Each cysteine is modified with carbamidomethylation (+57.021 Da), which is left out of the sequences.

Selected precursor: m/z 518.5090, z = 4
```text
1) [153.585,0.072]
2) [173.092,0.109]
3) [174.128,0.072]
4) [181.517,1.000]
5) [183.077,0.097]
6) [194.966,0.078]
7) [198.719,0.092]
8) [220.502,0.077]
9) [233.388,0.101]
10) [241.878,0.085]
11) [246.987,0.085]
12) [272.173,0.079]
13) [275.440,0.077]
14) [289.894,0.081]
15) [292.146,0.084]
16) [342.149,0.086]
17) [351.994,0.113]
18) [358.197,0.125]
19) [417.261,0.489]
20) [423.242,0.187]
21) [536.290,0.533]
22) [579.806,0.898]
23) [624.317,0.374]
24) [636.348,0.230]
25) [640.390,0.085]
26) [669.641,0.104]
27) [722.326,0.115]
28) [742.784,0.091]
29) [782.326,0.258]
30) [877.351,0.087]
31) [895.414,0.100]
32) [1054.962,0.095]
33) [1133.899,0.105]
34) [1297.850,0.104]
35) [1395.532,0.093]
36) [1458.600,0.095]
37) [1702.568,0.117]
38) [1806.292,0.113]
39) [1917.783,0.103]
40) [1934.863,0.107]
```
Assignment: EAPRDCAISPEQLAAMRR
Estimated confidence: high, 90%
Elemental formula: C84H143N29O28S2 | Calculated monoisotopic mass: 2070.0099 Da | Precursor mass error: -1.4 ppm | Intensity explained: 40% | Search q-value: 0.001 | Protein match: Leucine--tRNA ligase (CHLRE_06g293582v5, A0A2K3DQF5) | Location: 33-50 | Species: Chlamydomonas reinhardtii | Stretches of unproven order: E1-A2, P3-A7, P10-E11, Q12-R18
Fragment assignments:
```text
1) [153.585,0.072] = none
2) [173.092,0.109] = a2
3) [174.128,0.072] = none
4) [181.517,1.000] = none
5) [183.077,0.097] = b2-H2O
6) [194.966,0.078] = none
7) [198.719,0.092] = none
8) [220.502,0.077] = none
9) [233.388,0.101] = none
10) [241.878,0.085] = none
11) [246.987,0.085] = none
12) [272.173,0.079] = none
13) [275.440,0.077] = none
14) [289.894,0.081] = none
15) [292.146,0.084] = none
16) [342.149,0.086] = none
17) [351.994,0.113] = none
18) [358.197,0.125] = none
19) [417.261,0.489] = none
20) [423.242,0.187] = y7++
21) [536.290,0.533] = y9++
22) [579.806,0.898] = y10++
23) [624.317,0.374] = y16+++
24) [636.348,0.230] = y11++
25) [640.390,0.085] = none
26) [669.641,0.104] = none
27) [722.326,0.115] = none
28) [742.784,0.091] = none
29) [782.326,0.258] = b7-H2O
30) [877.351,0.087] = none
31) [895.414,0.100] = b8-H2O
32) [1054.962,0.095] = none
33) [1133.899,0.105] = none
34) [1297.850,0.104] = none
35) [1395.532,0.093] = none
36) [1458.600,0.095] = none
37) [1702.568,0.117] = none
38) [1806.292,0.113] = none
39) [1917.783,0.103] = none
40) [1934.863,0.107] = none
```

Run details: The sample analysed here came from Chlamydomonas reinhardtii. Sample conditions: strain: CC-4422 (dhc1b-3, mt+); genotype: dhc1b-3 temperature-sensitive dynein-2 heavy chain mutant; material: cilia; treatment: 34 °C for 10 hours, in situ DSSO cross-linking; medium: Tris-acetate-phosphate (TAP); extract: DSSO cross-linked peptides, size exclusion chromatography fraction; fraction: SEC C4. Enzymatic digestion was performed using trypsin. Spectrometer: Orbitrap Eclipse.